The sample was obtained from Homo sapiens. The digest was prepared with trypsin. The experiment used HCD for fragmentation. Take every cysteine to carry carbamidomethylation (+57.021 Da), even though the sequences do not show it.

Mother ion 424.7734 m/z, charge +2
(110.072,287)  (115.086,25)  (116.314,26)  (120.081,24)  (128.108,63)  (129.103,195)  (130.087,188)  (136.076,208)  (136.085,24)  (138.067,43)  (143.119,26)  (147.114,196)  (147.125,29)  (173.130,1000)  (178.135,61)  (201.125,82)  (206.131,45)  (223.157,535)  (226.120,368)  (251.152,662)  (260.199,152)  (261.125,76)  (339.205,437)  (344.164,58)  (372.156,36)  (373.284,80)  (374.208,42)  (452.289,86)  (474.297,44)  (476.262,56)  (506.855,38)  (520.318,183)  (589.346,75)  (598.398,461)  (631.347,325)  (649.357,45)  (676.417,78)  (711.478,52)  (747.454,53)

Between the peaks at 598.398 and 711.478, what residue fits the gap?
The observed gap, 113.080, agrees with the residue mass of leucine or isoleucine (L/I), 113.084.

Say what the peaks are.
147.114 y1
260.199 y2
373.284 y3
598.398 y5
711.478 y6
251.152 b2
476.262 b4
589.346 b5
129.103 y1-H2O
130.087 y1-NH3
223.157 a2
226.120 int(PQ)
339.205 int(LPQ)
452.289 int(LPQI)
110.072 imm(H)

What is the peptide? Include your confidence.
HLPQILK
Conf.: very high, 98%

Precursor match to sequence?
The computed m/z is 424.7713; the error is therefore +5.0 ppm.

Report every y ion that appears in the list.
y1, y2, y3, y5 and y6.

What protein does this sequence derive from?
Dynein regulatory complex protein 11 (IQCA1, Q86XH1), residues 661 to 667.

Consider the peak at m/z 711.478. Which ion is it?
The m/z 711.478 peak is y6, meaning the last 6 residues (LPQILK), charge 1+.